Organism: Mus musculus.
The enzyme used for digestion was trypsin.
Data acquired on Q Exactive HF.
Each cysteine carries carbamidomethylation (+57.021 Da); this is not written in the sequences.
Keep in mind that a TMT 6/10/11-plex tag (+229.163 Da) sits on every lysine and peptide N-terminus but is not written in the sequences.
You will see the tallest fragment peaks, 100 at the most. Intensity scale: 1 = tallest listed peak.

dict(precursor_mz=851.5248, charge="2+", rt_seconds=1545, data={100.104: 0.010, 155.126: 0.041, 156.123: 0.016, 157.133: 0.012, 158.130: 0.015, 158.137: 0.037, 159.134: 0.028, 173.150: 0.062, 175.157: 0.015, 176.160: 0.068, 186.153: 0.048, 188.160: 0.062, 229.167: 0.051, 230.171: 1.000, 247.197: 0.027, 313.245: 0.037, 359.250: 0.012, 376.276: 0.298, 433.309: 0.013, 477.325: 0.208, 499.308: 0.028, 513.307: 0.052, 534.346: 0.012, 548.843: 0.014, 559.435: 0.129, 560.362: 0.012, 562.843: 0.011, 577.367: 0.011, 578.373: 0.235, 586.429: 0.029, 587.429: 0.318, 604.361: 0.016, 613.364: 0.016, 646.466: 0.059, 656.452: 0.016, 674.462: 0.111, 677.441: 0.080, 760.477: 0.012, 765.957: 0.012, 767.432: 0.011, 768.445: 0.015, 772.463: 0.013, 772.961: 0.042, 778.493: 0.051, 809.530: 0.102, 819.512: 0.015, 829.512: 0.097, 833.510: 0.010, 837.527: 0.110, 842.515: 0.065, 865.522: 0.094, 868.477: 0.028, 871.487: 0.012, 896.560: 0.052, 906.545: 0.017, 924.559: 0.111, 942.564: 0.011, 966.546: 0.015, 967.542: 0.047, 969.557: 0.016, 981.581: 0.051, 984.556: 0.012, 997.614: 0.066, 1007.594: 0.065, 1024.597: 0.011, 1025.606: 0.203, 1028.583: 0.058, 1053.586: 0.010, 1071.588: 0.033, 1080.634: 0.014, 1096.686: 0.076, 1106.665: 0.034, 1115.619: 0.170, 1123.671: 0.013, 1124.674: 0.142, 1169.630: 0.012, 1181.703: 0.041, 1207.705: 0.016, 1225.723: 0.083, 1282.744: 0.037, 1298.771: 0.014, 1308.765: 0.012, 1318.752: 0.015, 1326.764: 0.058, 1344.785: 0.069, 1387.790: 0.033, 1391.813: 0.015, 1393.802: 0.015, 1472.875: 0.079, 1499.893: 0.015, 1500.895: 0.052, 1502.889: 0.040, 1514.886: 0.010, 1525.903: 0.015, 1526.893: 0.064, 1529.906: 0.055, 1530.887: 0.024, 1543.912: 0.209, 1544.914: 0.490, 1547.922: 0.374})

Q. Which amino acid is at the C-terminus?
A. Lysine (K)

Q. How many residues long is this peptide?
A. It contains 9 residues.

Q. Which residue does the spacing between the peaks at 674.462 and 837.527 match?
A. The distance between the peaks is 163.065, which fits the residue mass of tyrosine (Y), 163.063.

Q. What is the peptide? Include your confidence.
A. KSYSTVTTK
Est. probability: 0.99

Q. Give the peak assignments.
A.
| m/z | ion |
|---|---|
| 230.171 | whole tag |
| 587.429 | b1 |
| 376.276 | y1 |
| 578.373 | y3 |
| 477.325 | y2 |
| 1025.606 | b5 |
| 1115.619 | y8 |
| 1124.674 | b6 |
| 559.435 | a1 |
| 924.559 | b4 |
| 674.462 | b2 |
| 837.527 | b3 |
| 809.530 | a3 |
| 865.522 | y6 |
| 1225.723 | b7 |
| 677.441 | y4 |
| 1096.686 | a6 |
| 997.614 | a5 |
| 842.515 | precursor-H2O²⁺ |
| 1007.594 | b5-H2O |
| 646.466 | a2 |
| 1028.583 | y7 |
| 1326.764 | b8 |
| 896.560 | a4 |
| 513.307 | b5²⁺ |
| 778.493 | y5 |
| 1106.665 | b6-H2O |
| 906.545 | b4-H2O |
| 613.364 | b7²⁺ |
| 1207.705 | b7-H2O |
| 604.361 | b7-H2O²⁺ |
| 656.452 | b2-H2O |
| 819.512 | b3-H2O |
| 1298.771 | a8 |
| 359.250 | y1-NH3 |
| 760.477 | y5-H2O |
| 560.362 | y3-H2O |
| 1308.765 | b8-H2O |
| 562.843 | b6²⁺ |

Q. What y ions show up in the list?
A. y1, y2, y3, y4, y5, y6, y7 and y8.

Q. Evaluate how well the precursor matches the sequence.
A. Compared with the calculated m/z (851.5213), the error amounts to +4.1 ppm.

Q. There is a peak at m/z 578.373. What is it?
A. m/z 578.373 is identified as y3, representing the last 3 residues (TTK), charge 1+.